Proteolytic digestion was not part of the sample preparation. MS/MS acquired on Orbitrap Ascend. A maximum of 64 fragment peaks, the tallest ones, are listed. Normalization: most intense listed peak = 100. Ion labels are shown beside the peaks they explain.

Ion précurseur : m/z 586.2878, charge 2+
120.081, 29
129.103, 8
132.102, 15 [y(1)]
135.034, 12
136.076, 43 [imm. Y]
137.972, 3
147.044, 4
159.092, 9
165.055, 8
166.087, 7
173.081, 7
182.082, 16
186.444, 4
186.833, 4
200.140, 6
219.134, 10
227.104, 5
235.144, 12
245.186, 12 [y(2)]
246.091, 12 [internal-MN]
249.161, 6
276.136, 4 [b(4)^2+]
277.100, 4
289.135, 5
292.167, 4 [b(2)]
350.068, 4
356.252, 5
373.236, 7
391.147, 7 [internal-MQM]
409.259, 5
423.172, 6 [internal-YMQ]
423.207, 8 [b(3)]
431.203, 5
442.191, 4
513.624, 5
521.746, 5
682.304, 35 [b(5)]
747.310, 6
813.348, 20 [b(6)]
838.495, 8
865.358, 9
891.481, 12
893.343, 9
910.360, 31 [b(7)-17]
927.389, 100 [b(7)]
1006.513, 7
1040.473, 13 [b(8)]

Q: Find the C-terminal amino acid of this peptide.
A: The residue is leucine or isoleucine (L/I).

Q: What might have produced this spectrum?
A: KYMQMMNIL
Assignment confidence: confident
Other candidates: none close

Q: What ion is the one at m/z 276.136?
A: The peak at m/z 276.136 belongs to b(4)^2+, i.e. the first 4 residues (KYMQ), charge 2+.

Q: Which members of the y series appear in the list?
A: y1 and y2.